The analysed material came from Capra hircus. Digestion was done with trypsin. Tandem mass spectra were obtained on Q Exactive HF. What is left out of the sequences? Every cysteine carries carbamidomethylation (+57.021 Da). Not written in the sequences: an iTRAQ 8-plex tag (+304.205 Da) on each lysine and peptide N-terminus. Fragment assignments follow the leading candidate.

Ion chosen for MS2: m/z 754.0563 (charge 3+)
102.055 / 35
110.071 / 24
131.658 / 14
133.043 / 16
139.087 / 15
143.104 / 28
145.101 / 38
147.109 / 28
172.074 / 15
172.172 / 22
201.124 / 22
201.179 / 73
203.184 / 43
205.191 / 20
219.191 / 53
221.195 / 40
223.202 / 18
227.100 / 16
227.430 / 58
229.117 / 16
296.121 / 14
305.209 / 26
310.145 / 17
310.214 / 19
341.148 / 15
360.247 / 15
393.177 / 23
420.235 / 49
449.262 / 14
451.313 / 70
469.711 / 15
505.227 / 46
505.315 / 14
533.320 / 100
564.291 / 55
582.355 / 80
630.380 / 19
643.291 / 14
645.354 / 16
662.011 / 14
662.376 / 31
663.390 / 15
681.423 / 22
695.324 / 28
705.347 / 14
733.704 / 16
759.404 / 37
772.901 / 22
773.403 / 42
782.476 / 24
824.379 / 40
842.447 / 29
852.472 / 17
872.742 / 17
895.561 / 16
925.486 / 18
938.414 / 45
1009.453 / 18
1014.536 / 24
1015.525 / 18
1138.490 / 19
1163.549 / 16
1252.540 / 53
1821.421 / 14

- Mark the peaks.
  - y1, 451.313
- y2, 582.355
- y3, 681.423
- y4, 782.476
- y5, 895.561
- b2, 449.262
- b3, 564.291
- b4, 695.324
- b5, 824.379
- b6, 938.414
- b7, 1009.453
- b8, 1138.490
- b9, 1252.540
- immonium E, 102.055
- cleaved tag, 305.209

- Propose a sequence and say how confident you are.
  SGDMENAENILTVMK (99%)

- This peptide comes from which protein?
  Leucine-rich PPR motif-containing protein, mitochondrial (LRPPRC, A0A452FEX5), residues 246 to 260 (shared; other genes: 1).

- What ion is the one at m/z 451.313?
  The ion y1 accounts for m/z 451.313: the last residue (K), charge 1+.